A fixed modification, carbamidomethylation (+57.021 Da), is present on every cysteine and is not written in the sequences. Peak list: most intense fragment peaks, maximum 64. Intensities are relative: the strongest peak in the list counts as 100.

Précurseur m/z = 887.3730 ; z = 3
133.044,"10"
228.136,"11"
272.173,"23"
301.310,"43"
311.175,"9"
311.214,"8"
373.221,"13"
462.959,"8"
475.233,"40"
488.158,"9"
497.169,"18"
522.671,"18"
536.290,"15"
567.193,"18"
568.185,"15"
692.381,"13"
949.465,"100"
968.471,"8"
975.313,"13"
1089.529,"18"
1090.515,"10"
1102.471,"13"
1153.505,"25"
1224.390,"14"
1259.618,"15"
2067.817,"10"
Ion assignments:
y2 +PR	272.173
y3 +T	373.221
y4 +Y	536.290
y6 +GV	692.381
y8 +PC	949.465
y8²⁺	475.233
y10 +GM[+15.9949]	1153.505
b11	1224.390
y12-CH4SO	1259.618
b9-H2O	975.313
internal GLG	228.136
immonium C(cam)	133.044
Interpretation: EPGCGCCATCALGLGM[+15.9949]PCGVYTPR (confidence 0.90)
PTMs: oxidation on M16
Molecular formula: C106H170N32O36S6
Precursor error: +7.2 ppm
Matched intensity: 59%
Species: Homo sapiens

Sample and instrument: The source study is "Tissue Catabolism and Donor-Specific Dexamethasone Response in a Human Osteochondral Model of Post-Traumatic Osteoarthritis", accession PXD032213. This one is from Homo sapiens. Recorded for this sample: material: explant culture medium; clinical group: normal (Collins grade 0-1); treatment: mechanical injury + TNF-alpha/IL-6/sIL-6R; dose: 60% strain impact; 25 ng/mL TNF-alpha + 50 ng/mL IL-6 + 250 ng/mL sIL-6R; time: pooled medium days 3-21; medium: low-glucose phenol red-free DMEM. Digestion of the proteins employed trypsin. Measured on Q Exactive HF-X (HCD).